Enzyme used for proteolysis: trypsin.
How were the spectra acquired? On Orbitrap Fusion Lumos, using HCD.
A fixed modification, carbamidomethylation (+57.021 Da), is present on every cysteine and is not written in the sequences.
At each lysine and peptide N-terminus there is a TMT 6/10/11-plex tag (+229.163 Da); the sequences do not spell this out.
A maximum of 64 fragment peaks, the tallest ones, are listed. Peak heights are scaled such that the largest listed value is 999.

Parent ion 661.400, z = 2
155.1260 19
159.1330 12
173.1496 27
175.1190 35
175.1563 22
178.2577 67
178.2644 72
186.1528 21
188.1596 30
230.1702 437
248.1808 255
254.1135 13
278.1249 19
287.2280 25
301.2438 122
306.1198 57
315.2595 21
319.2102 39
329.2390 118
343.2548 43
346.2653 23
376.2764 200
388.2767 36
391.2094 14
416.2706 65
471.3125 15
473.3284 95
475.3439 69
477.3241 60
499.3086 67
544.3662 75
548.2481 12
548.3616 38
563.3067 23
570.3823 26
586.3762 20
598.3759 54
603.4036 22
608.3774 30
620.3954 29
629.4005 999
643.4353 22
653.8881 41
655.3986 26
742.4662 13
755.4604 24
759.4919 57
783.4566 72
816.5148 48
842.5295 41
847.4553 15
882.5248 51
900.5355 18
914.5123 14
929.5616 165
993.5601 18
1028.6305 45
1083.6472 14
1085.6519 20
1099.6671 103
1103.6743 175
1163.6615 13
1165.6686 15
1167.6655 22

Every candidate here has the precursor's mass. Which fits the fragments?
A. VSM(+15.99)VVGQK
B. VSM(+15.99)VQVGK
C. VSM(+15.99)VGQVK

C = VSM(+15.99)VGQVK. The b and y ion matches total 6 for A, 6 for B and 9 for C.

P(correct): 99%
Identified fragments: {"629.4005": "p-CH4SO 2+", "230.1702": "intact tag", "376.2764": "y(1)", "929.5616": "y(7)-CH4SO", "301.2438": "a(1)", "329.2390": "b(1)", "783.4566": "b(6)-CH4SO", "475.3439": "y(2)", "499.3086": "b(3)-CH4SO", "416.2706": "b(2)", "759.4919": "y(5)", "598.3759": "b(4)-CH4SO", "882.5248": "b(7)-CH4SO", "842.5295": "y(6)-CH4SO", "388.2767": "a(2)", "655.3986": "b(5)-CH4SO", "563.3067": "b(3)", "603.4036": "y(3)", "586.3762": "y(3)-NH3", "993.5601": "y(7)", "847.4553": "b(6)", "742.4662": "y(5)-NH3"}